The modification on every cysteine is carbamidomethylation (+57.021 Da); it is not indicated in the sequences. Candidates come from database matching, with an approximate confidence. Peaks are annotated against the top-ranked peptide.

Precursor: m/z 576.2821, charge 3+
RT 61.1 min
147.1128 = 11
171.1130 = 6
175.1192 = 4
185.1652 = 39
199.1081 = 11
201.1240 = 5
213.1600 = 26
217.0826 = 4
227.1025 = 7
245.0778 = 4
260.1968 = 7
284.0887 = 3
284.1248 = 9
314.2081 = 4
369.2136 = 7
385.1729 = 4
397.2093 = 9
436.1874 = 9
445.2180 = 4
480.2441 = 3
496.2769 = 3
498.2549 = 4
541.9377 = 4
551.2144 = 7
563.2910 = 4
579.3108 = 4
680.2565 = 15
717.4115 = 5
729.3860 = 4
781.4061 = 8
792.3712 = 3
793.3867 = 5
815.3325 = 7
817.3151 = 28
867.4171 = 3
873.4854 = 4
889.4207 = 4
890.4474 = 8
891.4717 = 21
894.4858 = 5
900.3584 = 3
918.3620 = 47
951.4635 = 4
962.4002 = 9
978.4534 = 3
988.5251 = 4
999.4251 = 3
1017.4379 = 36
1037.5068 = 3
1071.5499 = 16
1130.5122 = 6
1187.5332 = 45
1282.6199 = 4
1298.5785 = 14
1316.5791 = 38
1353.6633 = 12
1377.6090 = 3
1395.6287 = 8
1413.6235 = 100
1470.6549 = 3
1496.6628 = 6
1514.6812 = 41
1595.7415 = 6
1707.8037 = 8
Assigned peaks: 147.1128 [y1]; 171.1130 [internal-GL]; 185.1652 [a2]; 199.1081 [internal-TP]; 201.1240 [internal-VT]; 213.1600 [b2]; 217.0826 [internal-ED-CO]; 227.1025 [internal-PE]; 245.0778 [internal-ED]; 284.1248 [internal-PEG]; 314.2081 [b3]; 385.1729 [internal-TPEG]; 397.2093 [internal-PEGL]; 436.1874 [y3]; 496.2769 [internal-PEGLV]; 551.2144 [y4]; 579.3108 [b6-H2O]; 680.2565 [y5]; 817.3151 [y6]; 900.3584 [y7-H2O]; 918.3620 [y7]; 999.4251 [y8-H2O]; 1017.4379 [y8]; 1130.5122 [y9]; 1187.5332 [y10]; 1298.5785 [y11-H2O]; 1316.5791 [y11]; 1395.6287 [y12-H2O]; 1413.6235 [y12]; 1496.6628 [y13-H2O]; 1514.6812 [y13]; 1595.7415 [y14-H2O]
Call: IVTPEGLVTHEDCEK
ID confidence: 99%
Alternatives: none
Modified residues: only the fixed ones; Theoretical neutral mass: 1725.8244 Da; Backbone bonds with an ion: 12 of 14; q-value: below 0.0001; Neutral mass: 1725.824 Da

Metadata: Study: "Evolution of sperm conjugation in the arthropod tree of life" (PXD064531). The sample: organism: Cuerna striata; material: spermatostyles (pooled from several males); extract: SDS-PAGE gel slice, in-gel tryptic digest; fraction: gel slice 2. The protein sample was treated with trypsin for digestion. Instrument used: Orbitrap Fusion Lumos.